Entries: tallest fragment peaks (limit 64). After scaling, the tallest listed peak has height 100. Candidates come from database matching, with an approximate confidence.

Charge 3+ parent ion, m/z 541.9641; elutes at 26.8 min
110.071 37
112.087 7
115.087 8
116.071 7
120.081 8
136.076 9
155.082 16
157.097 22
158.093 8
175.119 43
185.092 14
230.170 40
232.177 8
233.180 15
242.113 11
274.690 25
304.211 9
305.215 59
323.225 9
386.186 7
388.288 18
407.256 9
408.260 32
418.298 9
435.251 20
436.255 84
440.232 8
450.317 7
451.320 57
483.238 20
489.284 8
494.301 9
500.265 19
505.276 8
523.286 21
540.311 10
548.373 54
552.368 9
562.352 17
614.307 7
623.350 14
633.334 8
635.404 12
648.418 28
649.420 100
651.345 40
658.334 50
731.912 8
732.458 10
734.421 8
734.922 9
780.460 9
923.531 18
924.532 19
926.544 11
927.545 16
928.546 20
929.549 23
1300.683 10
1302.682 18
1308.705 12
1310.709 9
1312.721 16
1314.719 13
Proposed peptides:
#1 [TMTpro]-MSQPGSPSPK[TMTpro] [0.90]
Mods: a TMTpro tag on the N-terminus and a TMTpro tag on K10
Molecular formula: C58[13C]14H120N14[15N]4O21S
Matched intensity: 34%
Bonds covered: 7 of 9
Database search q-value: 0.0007
Protein match: Chromodomain-helicase-DNA-binding protein 4 (CHD4, Q14839)
Residues: 1530-1539
Taxon: Homo sapiens
Fragment ions: internal PGS at 242.11; y2(2+) at 274.69; cleaved tag at 305.22; a1 at 408.26; b1 at 436.26; y1 at 451.32; b2-H2O at 505.28; b2 at 523.29; y2 at 548.37; a3 at 623.35; b3-H2O at 633.33; y3 at 635.40; b3 at 651.35; y4 at 732.46

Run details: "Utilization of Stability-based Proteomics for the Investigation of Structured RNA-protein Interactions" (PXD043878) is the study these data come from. The specimen is from Homo sapiens. Sample conditions: strain: LNCaP; material: nuclear lysate. Digestion was done with trypsin. The mass spectrometer used was Orbitrap Exploris 480, with HCD as the fragmentation method.